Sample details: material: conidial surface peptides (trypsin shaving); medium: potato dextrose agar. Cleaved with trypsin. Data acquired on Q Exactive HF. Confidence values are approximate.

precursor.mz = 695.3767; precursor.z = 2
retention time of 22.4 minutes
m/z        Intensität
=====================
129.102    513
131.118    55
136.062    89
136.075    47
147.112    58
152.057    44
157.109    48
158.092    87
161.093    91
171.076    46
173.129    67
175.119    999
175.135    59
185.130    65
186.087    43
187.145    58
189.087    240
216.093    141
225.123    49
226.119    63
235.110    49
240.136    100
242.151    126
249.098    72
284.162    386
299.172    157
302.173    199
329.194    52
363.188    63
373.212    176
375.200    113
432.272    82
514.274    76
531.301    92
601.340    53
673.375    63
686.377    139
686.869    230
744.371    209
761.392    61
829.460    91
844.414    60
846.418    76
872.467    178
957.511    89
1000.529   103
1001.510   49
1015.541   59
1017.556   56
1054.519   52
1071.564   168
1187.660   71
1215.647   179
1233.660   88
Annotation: 175.119 y1 +R, 375.200 y3 +AE, 531.301 y4 +R, 761.392 y6 +TE, 1017.556 y8 +QK, 601.340 y10^2 +IA, 189.087 b2 +ST, 302.173 b3 +I, 373.212 b4 +A, 1015.541 b9, 1215.647 b11 +AE, 157.109 y1-18, 158.092 y1-17, 514.274 y4-17, 744.371 y6-17, 872.467 y7-17, 1000.529 y8-17, 1071.564 y9-17, 171.076 b2-18, 284.162 b3-18, 161.093 a2, 686.377 precursor-18^2, 686.869 precursor-17^2, 185.130 int(IA)
Suggested sequence: STIAQKTERAER
Match probability: 0.99
Elemental formula: C56H100N20O21
Theoretical neutral mass: 1388.7372 Da
Precursor neutral mass: 1388.739 Da
Stretches of unproven order: S1-T2, Q5-K6, T7-E8, A10-E11